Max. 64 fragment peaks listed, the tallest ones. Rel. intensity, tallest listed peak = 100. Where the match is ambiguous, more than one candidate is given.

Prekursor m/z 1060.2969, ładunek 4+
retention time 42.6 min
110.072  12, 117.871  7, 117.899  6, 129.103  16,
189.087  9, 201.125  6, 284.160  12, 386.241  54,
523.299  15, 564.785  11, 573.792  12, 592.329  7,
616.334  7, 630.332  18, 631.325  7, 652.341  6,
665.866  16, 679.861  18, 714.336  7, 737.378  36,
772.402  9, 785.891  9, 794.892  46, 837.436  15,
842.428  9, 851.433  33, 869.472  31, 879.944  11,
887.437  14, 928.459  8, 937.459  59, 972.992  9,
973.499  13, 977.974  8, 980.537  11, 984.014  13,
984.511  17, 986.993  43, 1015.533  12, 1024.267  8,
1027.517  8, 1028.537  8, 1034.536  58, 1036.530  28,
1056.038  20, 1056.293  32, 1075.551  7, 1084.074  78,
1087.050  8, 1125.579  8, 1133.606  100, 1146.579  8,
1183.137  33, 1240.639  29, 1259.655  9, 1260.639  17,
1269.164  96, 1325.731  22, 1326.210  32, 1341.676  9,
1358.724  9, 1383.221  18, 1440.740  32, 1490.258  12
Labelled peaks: Imm-H (110.072); y1-18 (129.103); b2 (189.087); y2-17 (201.125); b3-18 (284.160); y4 (386.241); y5 (523.299); b11-18^2+ (564.785); b11^2+ (573.792); b12^2+ (630.332); y6 (652.341); b13^2+ (679.861); b14^2+ (737.378); b8 (772.402); b15-18^2+ (785.891); b15^2+ (794.892); b16-18^2+ (842.428); b16^2+ (851.433); y16^2+ (869.472); b17^2+ (879.944); b9 (887.437); b18-18^2+ (928.459); b18^2+ (937.459); b19-18^2+ (977.974); y18^2+ (984.014); y18^2+ iso1 (984.511); b19^2+ (986.993); b10 (1015.533); b20-18^2+ (1027.517); y19^2+ (1034.536); b20^2+ (1036.530); precursor-17^4+ (1056.038); precursor-17^4+ iso1 (1056.293); y20-17^2+ (1075.551); y20^2+ (1084.074); y21^2+ (1133.606); b11 (1146.579); y22^2+ (1183.137); y23^2+ (1240.639); b12 (1259.655); y24-17^2+ (1260.639); y24^2+ (1269.164); b13-17 (1341.676); b13 (1358.724); y26^2+ (1383.221); y27^2+ (1440.740); y28^2+ (1490.258)
Candidates, best first:
#1 STLGPKGMDKMLVDDLGDVVVTNDGVTILREMSVEHPAAK (99%)
Mods: none; Formula: C181H305N49O61S3; Monoisotopic mass: 4237.1433 Da; Error: +3.6 ppm; Order taken from the database: S1-T2, L3-M8, N23-D24, G25-V34, P37-K40

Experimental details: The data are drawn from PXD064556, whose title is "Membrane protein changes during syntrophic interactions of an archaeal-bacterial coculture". The study covers Nitratidesulfovibrio vulgaris str. Hildenborough and Methanococcus maripaludis S2. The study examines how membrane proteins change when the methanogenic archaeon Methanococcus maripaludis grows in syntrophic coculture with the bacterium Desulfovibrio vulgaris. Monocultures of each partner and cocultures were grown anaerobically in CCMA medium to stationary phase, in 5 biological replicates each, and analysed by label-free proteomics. For digestion, trypsin was used. The spectra come from Orbitrap Exploris 480, and fragmentation was by HCD.